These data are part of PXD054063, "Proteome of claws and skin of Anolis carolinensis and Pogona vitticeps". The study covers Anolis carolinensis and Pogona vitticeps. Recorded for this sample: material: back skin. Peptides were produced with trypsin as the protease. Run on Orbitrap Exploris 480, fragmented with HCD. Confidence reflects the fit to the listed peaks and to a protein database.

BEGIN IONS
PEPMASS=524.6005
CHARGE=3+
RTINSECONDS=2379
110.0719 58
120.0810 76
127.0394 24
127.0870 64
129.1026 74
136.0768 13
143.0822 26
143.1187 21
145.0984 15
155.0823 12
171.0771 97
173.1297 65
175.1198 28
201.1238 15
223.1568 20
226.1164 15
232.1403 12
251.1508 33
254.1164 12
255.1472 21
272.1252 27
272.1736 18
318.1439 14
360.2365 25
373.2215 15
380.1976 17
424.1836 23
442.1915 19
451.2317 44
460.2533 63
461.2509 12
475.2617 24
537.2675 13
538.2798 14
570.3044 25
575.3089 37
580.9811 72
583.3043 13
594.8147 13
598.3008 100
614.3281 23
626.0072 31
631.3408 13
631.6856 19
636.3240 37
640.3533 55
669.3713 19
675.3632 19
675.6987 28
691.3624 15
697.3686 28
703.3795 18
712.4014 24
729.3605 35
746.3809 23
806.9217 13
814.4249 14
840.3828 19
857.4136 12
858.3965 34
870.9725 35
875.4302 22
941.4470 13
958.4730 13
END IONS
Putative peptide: HIEAFVEDK[Carbamyl]STPR (probable)
Mods: carbamylation on K9; Chemical formula: C68H106N20O23; Monoisotopic mass: 1570.7740 Da; Intensity explained: 40%; Cleavages seen: 11 of 12; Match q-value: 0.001; Source protein: Angiotensinogen (AGT, A0ABM5FWP4); Organism: Pogona vitticeps; Observed mass: 1570.780 Da
Fragment matches:
y1 175.1198
y2 272.1736
y3 373.2215
y4 460.2533
y6 746.3809
y7 875.4302
b2 251.1508
b3 380.1976
b4 451.2317
b4^2 226.1164
b5 598.3008
b6 697.3686
b8 941.4470
y2-17 255.1472
y5-17 614.3281
y6-17 729.3605
y7-18 857.4136
y7-17 858.3965
a2 223.1568
a5 570.3044
a6 669.3713
immonium H 110.0719
immonium F 120.0810